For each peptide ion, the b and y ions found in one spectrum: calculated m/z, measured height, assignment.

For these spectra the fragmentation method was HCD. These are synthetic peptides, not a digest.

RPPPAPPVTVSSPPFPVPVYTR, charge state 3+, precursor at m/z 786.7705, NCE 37
831.472/100 y7
586.827/89 y10^2+
1075.594/86 y9
1172.646/73 y10
635.351/62 y5
519.304/61 b5
1186.658/35 b12
308.682/35 b6^2+
812.478/31 b8
357.208/24 b7^2+
913.525/22 b9
978.541/21 y8
538.298/16 y4
538.300/16 y9^2+
448.267/15 b4
457.266/15 b9^2+
1259.678/13 y11
439.230/12 y3
1346.710/11 y12
175.119/10 y1
318.179/9 y5^2+
1099.626/9 b11
254.161/8 b2
416.240/8 y7^2+
734.420/8 y6
1012.594/8 b10
406.742/5 b8^2+
616.357/5 b6
489.774/5 y8^2+
276.167/4 y2
506.801/4 b10^2+
351.214/3 b3

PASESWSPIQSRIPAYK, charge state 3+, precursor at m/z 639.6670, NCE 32
1172.679/100 y10
169.097/93 b2
874.952/90 y15^2+
586.843/84 y10^2+
630.359/74 y11^2+
147.113/70 y1
910.471/63 y16^2+
766.915/61 y13^2+
478.266/47 y4
962.542/46 y8
1259.711/39 y11
310.176/37 y2
723.399/36 y12^2+
256.129/35 b3
831.436/27 y14^2+
834.483/25 y7
385.172/22 b4
663.826/19 b12^2+
472.204/17 b5
720.367/15 b13^2+
1075.626/10 y9
745.315/7 b7
955.452/7 b9
1439.728/7 b13

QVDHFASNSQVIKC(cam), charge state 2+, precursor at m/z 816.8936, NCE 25
307.143/100 y2
1326.644/63 b12
1213.560/38 b11
420.228/36 y3
607.283/35 b11^2+
1006.499/32 y9
703.330/24 y12^2+
1153.567/23 y10
557.749/20 b10^2+
935.461/18 y8
627.289/16 b5
645.817/16 y11^2+
1114.491/15 b10
785.358/15 b7
663.826/14 b12^2+
519.296/7 y4
480.220/7 b4
698.326/7 b6
727.873/6 b13^2+
179.048/6 y1
1290.626/6 y11
228.134/4 b2
343.161/4 b3

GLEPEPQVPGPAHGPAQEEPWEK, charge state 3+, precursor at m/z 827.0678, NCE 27
815.386/100 y15^2+
977.476/89 y18^2+
1090.524/57 y20^2+
171.113/32 b2
864.921/14 y16^2+
559.287/10 y4
300.155/10 b3
1629.766/9 y15
1170.543/7 y10
850.430/5 b8
526.251/5 b5
766.860/4 y14^2+
1041.998/4 y19^2+
1155.045/3 y21^2+
1113.521/3 y9
688.330/3 y5
928.950/3 y17^2+
654.304/3 y11^2+
738.349/2 y13^2+
147.113/2 y1
585.775/2 y10^2+
397.208/2 b4
1307.601/2 y11
276.155/1 y2
751.362/1 b7

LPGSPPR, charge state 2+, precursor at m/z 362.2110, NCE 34
513.278/100 y5
305.669/81 y6^2+
610.331/33 y6
369.224/24 y3
456.257/23 y4
175.119/17 y1
272.172/7 y2
211.144/3 b2

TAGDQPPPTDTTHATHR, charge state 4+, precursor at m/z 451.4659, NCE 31
568.776/100 y10^2+
617.302/98 y11^2+
473.199/40 b5
520.249/25 y9^2+
444.221/24 y12^3+
412.212/21 y7^2+
173.092/19 b2
665.829/16 y12^2+
484.263/15 y4
175.119/15 y1
570.252/12 b6
411.871/12 y11^3+
525.250/12 y14^3+
345.140/11 b4
621.322/10 y5
469.726/8 y8^2+
1039.492/8 y9
722.369/7 y6
823.417/7 y7
938.444/7 y8
413.226/6 y3
1136.544/5 y10
312.178/5 y2
379.520/4 y10^3+
1233.597/4 y11
230.114/4 b3

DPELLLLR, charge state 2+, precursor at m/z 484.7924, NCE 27
514.371/100 y4
342.130/74 b3
427.279/65 y7^2+
627.455/65 y5
401.287/57 y3
756.498/47 y6
213.087/31 b2
455.214/27 b4
288.203/22 y2
175.119/13 y1
568.298/13 b5
681.382/5 b6
257.689/2 y4^2+
853.551/1 y7
794.466/1 b7
378.753/1 y6^2+
314.231/1 y5^2+

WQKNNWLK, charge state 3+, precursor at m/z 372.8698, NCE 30
147.113/100 y1
260.197/53 y2
674.362/45 y5
446.276/25 y3
560.319/16 y4
401.732/9 y6^2+
222.124/7 b3^2+
802.457/5 y6
336.167/5 b5^2+
315.145/4 b2
557.283/3 b4
465.761/3 y7^2+
671.326/2 b5
443.240/2 b3

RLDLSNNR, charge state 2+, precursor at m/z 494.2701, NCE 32
603.321/100 y5
385.219/96 b3
175.119/67 y1
831.432/49 y7
718.348/36 y6
498.303/30 b4
813.421/28 b7
585.336/24 b5
699.378/24 b6
490.237/12 y4
270.192/8 b2
289.162/6 y2
403.205/2 y3

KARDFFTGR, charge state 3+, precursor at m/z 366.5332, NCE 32
485.249/100 y8^2+
333.188/53 y3
175.119/27 y1
480.257/21 y4
232.140/18 y2
627.325/18 y5
742.352/12 y6
462.240/8 b8^2+
449.730/7 y7^2+
471.267/4 b4
618.336/2 b5
236.137/2 b4^2+
309.672/1 b5^2+
383.206/1 b6^2+
356.240/1 b3
167.098/1 y3^2+
240.632/1 y4^2+
200.139/1 b2

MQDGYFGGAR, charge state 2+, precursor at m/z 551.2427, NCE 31
842.379/100 y8
727.352/39 y7
507.267/28 y5
260.106/21 b2
360.199/18 y4
970.438/14 y9
670.331/8 y6
375.133/6 b3
175.119/4 y1
303.178/3 y3
485.723/2 y9^2+
432.155/1 b4
246.156/1 y2
595.218/1 b5

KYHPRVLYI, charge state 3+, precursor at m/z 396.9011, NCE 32
132.102/100 y1
447.769/73 b7^2+
341.693/40 b5^2+
894.531/37 b7
391.227/36 b6^2+
429.224/19 b3
760.472/18 y6
295.165/17 y2
781.447/16 b6
529.301/15 b8^2+
292.166/15 b2
682.378/9 b5
215.116/7 b3^2+

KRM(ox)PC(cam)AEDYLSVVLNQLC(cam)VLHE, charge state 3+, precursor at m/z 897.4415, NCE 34
285.119/100 y2
502.718/50 b8^2+
684.308/43 b11^2+
1012.488/42 y8
657.302/42 y5
584.250/38 b9^2+
398.203/38 y3
898.445/37 y7
640.792/36 b10^2+
733.842/36 b12^2+
770.387/35 y6
1125.572/34 y9
1224.641/23 y10
783.376/22 b13^2+
497.272/21 y4
1004.429/13 b8
148.060/12 y1
445.205/10 b7^2+
889.402/9 b7
1167.492/8 b9
1410.741/7 y12
1323.709/6 y11
839.918/6 b14^2+
760.359/6 b6
689.322/6 b5
285.203/5 b2
432.239/4 b3
1280.576/4 b10
896.940/4 b15^2+
506.748/3 y8^2+
345.165/3 b5^2+
380.683/2 b6^2+

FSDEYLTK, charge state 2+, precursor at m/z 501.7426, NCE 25
855.409/100 y7
768.377/89 y6
235.108/36 b2
248.160/13 y2
653.350/13 y5
524.308/10 y4
361.245/6 y3
147.113/6 y1
350.135/4 b3
479.177/2 b4
428.208/2 y7^2+
642.241/2 b5
755.325/1 b6
384.692/1 y6^2+